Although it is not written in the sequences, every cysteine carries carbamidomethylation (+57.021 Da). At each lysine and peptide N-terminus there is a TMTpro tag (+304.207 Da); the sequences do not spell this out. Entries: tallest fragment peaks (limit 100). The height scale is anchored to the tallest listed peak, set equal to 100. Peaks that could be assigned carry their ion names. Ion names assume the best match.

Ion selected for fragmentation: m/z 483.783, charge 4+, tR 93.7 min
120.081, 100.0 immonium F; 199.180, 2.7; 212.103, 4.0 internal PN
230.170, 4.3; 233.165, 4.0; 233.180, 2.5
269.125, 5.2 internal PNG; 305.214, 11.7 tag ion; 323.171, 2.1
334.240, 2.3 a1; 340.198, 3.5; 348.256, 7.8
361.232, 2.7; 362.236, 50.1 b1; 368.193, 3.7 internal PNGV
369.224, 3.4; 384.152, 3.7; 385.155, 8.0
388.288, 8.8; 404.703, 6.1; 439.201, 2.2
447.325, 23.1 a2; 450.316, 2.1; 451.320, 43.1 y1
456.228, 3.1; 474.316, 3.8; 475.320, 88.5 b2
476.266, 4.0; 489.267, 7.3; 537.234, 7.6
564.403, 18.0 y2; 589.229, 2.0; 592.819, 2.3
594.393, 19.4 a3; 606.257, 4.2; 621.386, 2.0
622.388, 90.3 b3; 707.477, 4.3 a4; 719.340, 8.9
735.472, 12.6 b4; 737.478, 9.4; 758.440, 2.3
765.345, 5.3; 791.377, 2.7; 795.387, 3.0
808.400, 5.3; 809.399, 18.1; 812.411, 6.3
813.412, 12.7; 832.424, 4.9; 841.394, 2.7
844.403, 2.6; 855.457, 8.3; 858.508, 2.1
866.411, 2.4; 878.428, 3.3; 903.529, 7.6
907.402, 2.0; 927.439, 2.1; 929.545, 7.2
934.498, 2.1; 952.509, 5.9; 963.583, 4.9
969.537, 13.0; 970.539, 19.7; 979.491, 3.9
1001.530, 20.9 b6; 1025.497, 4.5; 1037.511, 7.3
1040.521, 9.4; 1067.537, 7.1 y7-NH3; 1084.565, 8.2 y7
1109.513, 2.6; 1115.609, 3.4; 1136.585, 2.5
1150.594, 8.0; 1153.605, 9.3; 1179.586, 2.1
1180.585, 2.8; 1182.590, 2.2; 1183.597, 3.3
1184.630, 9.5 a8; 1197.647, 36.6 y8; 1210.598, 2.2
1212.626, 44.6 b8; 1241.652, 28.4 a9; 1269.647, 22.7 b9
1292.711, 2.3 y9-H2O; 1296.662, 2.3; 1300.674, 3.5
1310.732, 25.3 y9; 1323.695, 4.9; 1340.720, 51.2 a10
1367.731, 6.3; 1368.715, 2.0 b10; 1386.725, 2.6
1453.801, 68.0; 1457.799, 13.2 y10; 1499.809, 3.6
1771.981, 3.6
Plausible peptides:
1. GLFIIDPNGVIK plus a calcium ion in place of two protons (+37.947 Da), site not determined (0.90)
Measured neutral mass: 1931.103 Da

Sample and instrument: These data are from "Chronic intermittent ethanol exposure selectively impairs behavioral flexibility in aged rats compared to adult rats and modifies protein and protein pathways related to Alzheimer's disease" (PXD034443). The sample is from Rattus norvegicus. Protein digestion was performed with trypsin. Spectrometer: Q Exactive HF.